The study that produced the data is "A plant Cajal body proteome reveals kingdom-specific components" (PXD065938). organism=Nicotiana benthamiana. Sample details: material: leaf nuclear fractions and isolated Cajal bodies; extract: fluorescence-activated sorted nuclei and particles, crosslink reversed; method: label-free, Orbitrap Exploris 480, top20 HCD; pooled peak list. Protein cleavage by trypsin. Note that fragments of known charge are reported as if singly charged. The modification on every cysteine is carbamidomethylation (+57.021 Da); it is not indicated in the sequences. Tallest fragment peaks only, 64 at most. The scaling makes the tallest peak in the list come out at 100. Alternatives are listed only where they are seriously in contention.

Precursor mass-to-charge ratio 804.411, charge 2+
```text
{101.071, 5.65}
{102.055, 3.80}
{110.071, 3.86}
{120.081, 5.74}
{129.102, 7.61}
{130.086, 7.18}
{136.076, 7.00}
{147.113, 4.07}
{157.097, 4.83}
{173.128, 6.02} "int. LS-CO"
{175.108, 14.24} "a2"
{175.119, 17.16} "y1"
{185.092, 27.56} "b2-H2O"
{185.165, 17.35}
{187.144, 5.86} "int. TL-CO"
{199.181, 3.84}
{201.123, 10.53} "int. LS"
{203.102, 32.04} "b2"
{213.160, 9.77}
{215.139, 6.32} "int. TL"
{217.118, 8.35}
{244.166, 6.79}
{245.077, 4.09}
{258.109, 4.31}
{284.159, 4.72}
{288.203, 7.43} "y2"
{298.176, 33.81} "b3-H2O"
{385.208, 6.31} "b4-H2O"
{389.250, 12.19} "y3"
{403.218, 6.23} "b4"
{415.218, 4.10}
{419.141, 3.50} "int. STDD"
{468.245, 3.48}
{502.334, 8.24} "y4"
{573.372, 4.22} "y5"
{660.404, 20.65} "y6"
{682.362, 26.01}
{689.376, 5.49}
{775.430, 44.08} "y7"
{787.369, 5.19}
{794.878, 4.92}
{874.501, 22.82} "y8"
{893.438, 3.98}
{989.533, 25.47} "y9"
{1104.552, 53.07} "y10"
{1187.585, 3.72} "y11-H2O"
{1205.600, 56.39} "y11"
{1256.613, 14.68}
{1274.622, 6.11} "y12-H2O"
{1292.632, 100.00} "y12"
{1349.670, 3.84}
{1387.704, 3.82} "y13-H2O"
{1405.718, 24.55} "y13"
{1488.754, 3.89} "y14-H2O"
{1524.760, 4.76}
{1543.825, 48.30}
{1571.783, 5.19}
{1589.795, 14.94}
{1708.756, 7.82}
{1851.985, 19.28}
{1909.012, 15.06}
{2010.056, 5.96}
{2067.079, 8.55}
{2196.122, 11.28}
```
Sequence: TTLSTDDVDSALTLR
ID confidence: 99%
Modified residues: none | Monoisotopic mass: 1606.8050 Da | Explained intensity: 64% | Cleavages seen: 13 of 14 | Order not fixed by the main ion series: none